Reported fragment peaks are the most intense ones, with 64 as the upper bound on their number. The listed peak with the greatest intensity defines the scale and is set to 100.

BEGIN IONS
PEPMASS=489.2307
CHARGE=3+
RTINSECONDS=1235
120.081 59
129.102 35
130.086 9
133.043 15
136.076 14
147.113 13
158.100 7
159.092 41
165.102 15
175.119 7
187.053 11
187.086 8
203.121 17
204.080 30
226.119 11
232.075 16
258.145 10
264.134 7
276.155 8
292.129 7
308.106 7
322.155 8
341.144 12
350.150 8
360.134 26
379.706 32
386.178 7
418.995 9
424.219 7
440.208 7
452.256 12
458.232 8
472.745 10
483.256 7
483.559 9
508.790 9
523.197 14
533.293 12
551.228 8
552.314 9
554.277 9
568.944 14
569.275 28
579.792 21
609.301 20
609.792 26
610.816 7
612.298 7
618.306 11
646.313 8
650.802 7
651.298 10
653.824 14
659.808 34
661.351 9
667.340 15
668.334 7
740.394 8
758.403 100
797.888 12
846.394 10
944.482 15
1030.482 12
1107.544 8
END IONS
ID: FC(cam)KDTFDKNYK
How sure: 99%
Molecular formula: C66H96N16O20S | Precursor mass error: -0.3 ppm | Intensity explained: 31% | Bond coverage: 8 of 10 | Taxon: Homo sapiens | Measured neutral mass: 1464.670 Da | Residues the ladder does not order: T5-F6, N9-Y10
Peak labels:
147.113,y1
424.219,y3
552.314,y4
667.340,y5
458.232,y7 2+
1030.482,y8
579.792,y9 2+
659.808,y10 2+
440.208,y10 3+
308.106,b2
551.228,b4
129.102,y1-H2O
130.086,y1-NH3
650.802,y10-H2O 2+
651.298,y10-NH3 2+
483.559,parent-NH3 3+
120.081,immonium F
133.043,immonium C(cam)
136.076,immonium Y

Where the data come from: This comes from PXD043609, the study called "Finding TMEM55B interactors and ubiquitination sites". Species sampled: Homo sapiens. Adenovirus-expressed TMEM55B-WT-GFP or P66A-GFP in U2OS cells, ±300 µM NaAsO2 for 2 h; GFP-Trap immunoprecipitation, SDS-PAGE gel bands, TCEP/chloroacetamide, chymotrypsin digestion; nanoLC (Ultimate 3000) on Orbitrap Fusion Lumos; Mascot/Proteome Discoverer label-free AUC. Conditions of this sample: strain: U2OS; material: cells; genotype: overexpression of TMEM55B-GFP; extract: GFP immunoprecipitation, gel bands. Acquisition: HCD on Orbitrap Fusion Lumos.